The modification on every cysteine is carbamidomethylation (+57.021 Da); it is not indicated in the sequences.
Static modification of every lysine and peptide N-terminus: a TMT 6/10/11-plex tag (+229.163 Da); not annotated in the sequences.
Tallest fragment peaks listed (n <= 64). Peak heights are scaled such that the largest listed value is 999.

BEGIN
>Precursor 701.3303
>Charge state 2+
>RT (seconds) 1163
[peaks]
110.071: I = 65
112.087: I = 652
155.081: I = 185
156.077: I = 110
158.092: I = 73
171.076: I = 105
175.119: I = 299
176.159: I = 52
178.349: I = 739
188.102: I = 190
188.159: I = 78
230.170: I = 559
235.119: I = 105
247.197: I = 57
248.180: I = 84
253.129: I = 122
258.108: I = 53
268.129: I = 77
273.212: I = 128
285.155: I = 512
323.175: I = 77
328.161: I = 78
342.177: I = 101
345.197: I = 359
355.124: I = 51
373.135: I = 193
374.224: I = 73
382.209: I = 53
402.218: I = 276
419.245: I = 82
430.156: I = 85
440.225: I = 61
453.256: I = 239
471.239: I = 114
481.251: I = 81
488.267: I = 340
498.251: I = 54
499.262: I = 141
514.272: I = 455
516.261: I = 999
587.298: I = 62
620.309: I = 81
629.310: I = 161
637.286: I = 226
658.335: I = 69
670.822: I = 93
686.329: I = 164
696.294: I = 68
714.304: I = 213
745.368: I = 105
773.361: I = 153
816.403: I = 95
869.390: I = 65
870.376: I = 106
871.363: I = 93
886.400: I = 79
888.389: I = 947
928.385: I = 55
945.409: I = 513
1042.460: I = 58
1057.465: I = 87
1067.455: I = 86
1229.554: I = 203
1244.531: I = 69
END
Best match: DGNP[+15.9949]GSDGQPGR (prob. 0.70)
Labelled peaks:
| m/z | ion |
|---|---|
| 175.119 | y1 |
| 514.272 | y5 |
| 886.400 | y9 |
| 1057.465 | y11 |
| 345.197 | b1 |
| 402.218 | b2 |
| 516.261 | b3 |
| 629.310 | b4 |
| 686.329 | b5 |
| 773.361 | b6 |
| 888.389 | b7 |
| 945.409 | b8 |
| 158.092 | y1-NH3 |
| 440.225 | y4-NH3 |
| 498.251 | b3-H2O |
| 870.376 | b7-H2O |
| 871.363 | b7-NH3 |
| 928.385 | b8-NH3 |
| 374.224 | a2 |
| 488.267 | a3 |
| 658.335 | a5 |
| 745.368 | a6 |
| 155.081 | int. PG |
| 171.076 | int. P[+15.9949]G |
| 258.108 | int. P[+15.9949]GS |
| 373.135 | int. P[+15.9949]GSD |
| 430.156 | int. P[+15.9949]GSDG |
| 112.087 | imm(R-NH3) |
| 230.170 | whole tag |

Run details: The study covers Homo sapiens and Mus musculus. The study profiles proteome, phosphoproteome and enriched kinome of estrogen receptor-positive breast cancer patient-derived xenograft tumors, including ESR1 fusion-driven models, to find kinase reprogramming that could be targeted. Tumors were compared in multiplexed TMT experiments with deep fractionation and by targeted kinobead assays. Recorded for this sample: material: patient-derived xenograft tumor; clinical group: ER-positive breast cancer; fraction: 05. Digestion enzyme: trypsin. These are HCD spectra acquired on LTQ Orbitrap.